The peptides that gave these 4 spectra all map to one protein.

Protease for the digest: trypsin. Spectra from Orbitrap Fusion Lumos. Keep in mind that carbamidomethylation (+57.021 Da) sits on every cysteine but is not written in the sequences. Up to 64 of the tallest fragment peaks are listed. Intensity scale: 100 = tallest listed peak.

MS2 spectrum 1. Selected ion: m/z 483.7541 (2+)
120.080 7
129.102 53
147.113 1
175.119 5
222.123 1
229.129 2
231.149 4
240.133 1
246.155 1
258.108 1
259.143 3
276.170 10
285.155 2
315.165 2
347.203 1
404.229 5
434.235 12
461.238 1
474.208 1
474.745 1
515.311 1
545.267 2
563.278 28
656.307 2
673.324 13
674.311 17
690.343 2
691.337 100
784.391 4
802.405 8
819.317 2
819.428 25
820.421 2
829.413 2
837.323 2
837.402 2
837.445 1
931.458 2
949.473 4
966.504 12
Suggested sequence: FKQESTAR
Chance of being right: 0.99
Labelled peaks:
175.119	y1
246.155	y2
347.203	y3
434.235	y4
563.278	y5
691.337	y6
819.428	y7
276.170	b2
404.229	b3
229.129	y2-NH3
545.267	y5-H2O
673.324	y6-H2O
674.311	y6-NH3
802.405	y7-NH3
259.143	b2-NH3
474.745	parent-H2O²⁺
966.504	parent
258.108	QE internal
120.080	immonium F

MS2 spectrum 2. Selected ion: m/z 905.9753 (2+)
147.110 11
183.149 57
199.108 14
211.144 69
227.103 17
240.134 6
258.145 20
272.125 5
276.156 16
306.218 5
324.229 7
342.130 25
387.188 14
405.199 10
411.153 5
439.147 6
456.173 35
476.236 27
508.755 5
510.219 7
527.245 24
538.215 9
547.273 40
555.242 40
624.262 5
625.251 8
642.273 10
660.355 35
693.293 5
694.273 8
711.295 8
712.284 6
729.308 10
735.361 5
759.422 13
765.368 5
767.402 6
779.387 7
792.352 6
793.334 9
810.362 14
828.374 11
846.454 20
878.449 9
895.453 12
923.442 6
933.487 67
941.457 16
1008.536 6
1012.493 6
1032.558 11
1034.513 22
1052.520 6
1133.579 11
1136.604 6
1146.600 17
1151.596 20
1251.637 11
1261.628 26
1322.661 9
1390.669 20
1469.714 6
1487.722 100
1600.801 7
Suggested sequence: IPLPEDNVSSVIAAEEK
Chance of being right: 0.99
Labelled peaks:
147.110	y1
276.156	y2
405.199	y3
476.236	y4
547.273	y5
660.355	y6
759.422	y7
846.454	y8
933.487	y9
1032.558	y10
1146.600	y11
1261.628	y12
1390.669	y13
1487.722	y14
1600.801	y15
211.144	b2
324.229	b3
779.387	b7
1052.520	b10
1151.596	b11
258.145	y2-H2O
387.188	y3-H2O
1469.714	y14-H2O
735.361	y14-H2O²⁺
306.218	b3-H2O
1034.513	b10-H2O
1133.579	b11-H2O
183.149	a2
199.108	PE-CO internal
227.103	PE internal
272.125	AAE internal
342.130	PED internal
456.173	PEDN internal
555.242	PEDNV internal
642.273	PEDNVS internal
Probable co-eluting peptide: TSGGWADQLQYLQTSR (2+, m/z 905.94): y6 767.402, y9 1136.604, y10 1251.637, y11 1322.661

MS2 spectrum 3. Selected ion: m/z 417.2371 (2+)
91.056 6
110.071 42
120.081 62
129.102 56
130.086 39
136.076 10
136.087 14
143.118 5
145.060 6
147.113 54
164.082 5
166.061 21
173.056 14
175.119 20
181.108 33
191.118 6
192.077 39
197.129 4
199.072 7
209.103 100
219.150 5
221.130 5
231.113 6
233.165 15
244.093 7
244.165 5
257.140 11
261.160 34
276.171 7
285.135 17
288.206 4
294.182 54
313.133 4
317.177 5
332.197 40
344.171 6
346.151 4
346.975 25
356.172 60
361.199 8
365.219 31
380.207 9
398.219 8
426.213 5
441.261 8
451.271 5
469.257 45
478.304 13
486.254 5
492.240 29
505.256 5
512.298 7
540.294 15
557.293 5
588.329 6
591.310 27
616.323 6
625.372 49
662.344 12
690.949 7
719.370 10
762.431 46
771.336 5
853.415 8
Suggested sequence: AHFLAFK
Chance of being right: 0.99
Labelled peaks:
147.113	y1
294.182	y2
365.219	y3
478.304	y4
625.372	y5
762.431	y6
209.103	b2
356.172	b3
469.257	b4
540.294	b5
129.102	y1-H2O
130.086	y1-NH3
276.171	y2-H2O
181.108	a2
441.261	a4
512.298	a5
233.165	FL-CO internal
257.140	HF-CO internal
261.160	FL internal
285.135	HF internal
332.197	FLA internal
398.219	HFL internal
110.071	immonium H
120.081	immonium F

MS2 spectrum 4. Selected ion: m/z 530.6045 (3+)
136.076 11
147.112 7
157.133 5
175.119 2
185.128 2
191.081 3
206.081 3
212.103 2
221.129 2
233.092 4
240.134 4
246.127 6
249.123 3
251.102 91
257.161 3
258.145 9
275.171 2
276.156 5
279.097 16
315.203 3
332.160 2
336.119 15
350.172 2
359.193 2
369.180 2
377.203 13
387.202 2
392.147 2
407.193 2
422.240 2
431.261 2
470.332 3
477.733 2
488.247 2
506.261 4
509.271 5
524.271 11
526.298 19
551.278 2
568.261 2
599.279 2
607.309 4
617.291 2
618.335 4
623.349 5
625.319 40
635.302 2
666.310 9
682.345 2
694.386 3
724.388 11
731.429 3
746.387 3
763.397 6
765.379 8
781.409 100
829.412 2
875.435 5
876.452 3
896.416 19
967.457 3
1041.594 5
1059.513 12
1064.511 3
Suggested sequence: SKVPNPAMVDEFQK
Chance of being right: 0.99
Labelled peaks:
147.112	y1
275.171	y2
422.240	y3
551.278	y4
666.310	y5
765.379	y6
896.416	y7
967.457	y8
1064.511	y9
315.203	b3
526.298	b5
623.349	b6
694.386	b7
257.161	y2-H2O
258.145	y2-NH3
509.271	b5-NH3
Probable co-eluting peptide: DYGVTFTEK (2+, m/z 530.25): y2 276.156, b2 279.097, b3 336.119, y3 377.203, y4 524.271, y5 625.319, y6 724.388, y7 781.409

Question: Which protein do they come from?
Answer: Uncharacterized protein (g.10978, A0A1B6GWP5, Cuerna arida).

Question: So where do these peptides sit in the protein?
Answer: AHFLAFK (26-32), SKVPNPAMVDEFQK (59-72), IPLPEDNVSSVIAAEEK (79-95), FKQESTAR (104-111).

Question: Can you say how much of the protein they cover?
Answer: They account for 46 of the protein's 164 residues (28%).